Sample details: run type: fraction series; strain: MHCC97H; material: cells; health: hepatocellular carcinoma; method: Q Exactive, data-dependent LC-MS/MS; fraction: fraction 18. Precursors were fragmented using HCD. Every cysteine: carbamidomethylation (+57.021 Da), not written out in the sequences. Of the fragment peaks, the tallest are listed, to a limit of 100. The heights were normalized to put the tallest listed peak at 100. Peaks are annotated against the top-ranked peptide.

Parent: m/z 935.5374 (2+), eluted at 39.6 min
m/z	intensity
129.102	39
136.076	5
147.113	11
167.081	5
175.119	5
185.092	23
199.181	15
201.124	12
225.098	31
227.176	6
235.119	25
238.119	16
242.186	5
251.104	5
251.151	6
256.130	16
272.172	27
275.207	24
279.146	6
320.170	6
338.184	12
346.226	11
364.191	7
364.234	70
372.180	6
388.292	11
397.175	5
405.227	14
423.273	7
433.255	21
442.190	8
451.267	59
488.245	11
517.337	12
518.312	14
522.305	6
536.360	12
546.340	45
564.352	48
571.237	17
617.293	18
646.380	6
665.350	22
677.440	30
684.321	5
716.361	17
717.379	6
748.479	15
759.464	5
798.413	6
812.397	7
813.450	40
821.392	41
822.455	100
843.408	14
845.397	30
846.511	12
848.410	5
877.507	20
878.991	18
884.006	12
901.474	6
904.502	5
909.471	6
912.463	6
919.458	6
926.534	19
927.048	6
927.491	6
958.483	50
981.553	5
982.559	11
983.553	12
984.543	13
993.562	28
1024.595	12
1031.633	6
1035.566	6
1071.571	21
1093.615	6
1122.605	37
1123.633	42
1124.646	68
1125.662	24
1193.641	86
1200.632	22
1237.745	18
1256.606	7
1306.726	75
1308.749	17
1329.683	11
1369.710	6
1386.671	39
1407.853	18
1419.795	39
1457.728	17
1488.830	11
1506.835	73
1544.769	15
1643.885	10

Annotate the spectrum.
y1-H2O at 129.102; y1 at 147.113; a2 at 199.181; int SL at 201.124; int HS at 225.098; b2 at 227.176; int LK at 242.186; int IH at 251.151; y2 at 275.207; int IHS-H2O at 320.170; int IHS at 338.184; b3-H2O at 346.226; b3 at 364.234; int LEE at 372.180; y3 at 388.292; a4 at 423.273; b4-H2O at 433.255; b4 at 451.267; y4 at 517.337; a5 at 536.360; b5-H2O at 546.340; b5 at 564.352; y5 at 646.380; b6 at 677.440; b7 at 748.479; y6 at 759.464; y14-H2O^2+ at 813.450; y14^2+ at 822.455; b8 at 877.507; y15^2+ at 878.991; p-H2O^2+ at 926.534; y8 at 993.562; b9 at 1024.595; b10-H2O at 1093.615; y9 at 1122.605; y10 at 1193.641; y11 at 1306.726; y12 at 1419.795; y13-H2O at 1488.830; y13 at 1506.835; y14 at 1643.885

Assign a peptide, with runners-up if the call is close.
#1 IIHSLIAEFSLEELKK [confident, 99%]

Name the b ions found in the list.
b2, b3, b4, b5, b6, b7, b8 and b9.

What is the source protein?
Sterile alpha motif domain-containing protein 9 (SAMD9, Q5K651), residues 983 to 998.